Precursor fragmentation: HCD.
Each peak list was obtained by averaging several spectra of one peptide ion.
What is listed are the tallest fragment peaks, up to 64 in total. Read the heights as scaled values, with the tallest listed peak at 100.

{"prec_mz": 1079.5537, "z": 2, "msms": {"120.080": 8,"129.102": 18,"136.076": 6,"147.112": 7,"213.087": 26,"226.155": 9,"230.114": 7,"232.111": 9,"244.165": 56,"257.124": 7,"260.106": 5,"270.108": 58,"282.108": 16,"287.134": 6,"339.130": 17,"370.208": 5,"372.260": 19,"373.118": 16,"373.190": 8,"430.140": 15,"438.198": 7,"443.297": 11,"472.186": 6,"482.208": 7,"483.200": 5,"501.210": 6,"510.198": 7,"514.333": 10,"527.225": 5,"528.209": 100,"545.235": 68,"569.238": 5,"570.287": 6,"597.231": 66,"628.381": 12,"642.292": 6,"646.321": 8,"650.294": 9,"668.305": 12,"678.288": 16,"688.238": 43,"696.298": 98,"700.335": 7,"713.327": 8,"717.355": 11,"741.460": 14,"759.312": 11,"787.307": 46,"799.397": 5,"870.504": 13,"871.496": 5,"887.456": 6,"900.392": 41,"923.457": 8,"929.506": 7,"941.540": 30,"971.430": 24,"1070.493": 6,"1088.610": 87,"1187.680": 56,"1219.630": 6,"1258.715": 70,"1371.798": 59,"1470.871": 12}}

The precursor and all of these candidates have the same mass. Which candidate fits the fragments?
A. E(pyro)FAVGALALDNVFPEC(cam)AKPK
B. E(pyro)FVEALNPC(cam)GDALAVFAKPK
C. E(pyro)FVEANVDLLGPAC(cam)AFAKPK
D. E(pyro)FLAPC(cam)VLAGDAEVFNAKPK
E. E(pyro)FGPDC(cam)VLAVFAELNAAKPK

Selected: E, E(pyro)FGPDC(cam)VLAVFAELNAAKPK.

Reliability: near certain, 99%
Annotated peaks: 120.080 immonium F, 129.102 y1-H2O, 147.112 y1, 213.087 internal PD, 226.155 y2-H2O, 232.111 internal C(cam)V-CO, 244.165 y2, 257.124 internal NAA, 260.106 internal C(cam)V, 270.108 internal GPD, 370.208 internal LNAA, 372.260 y3, 373.118 internal PDC(cam), 373.190 internal C(cam)VL, 430.140 internal GPDC(cam), 443.297 y4, 472.186 internal PDC(cam)V, 510.198 b5-H2O, 514.333 y5, 528.209 b5, 628.381 y6, 688.238 b6, 741.460 y7, 759.312 a7, 787.307 b7, 870.504 y8, 871.496 y8 iso1, 900.392 b8, 941.540 y9, 971.430 b9, 1070.493 b10, 1088.610 y10, 1187.680 y11, 1258.715 y12, 1371.798 y13, 1470.871 y14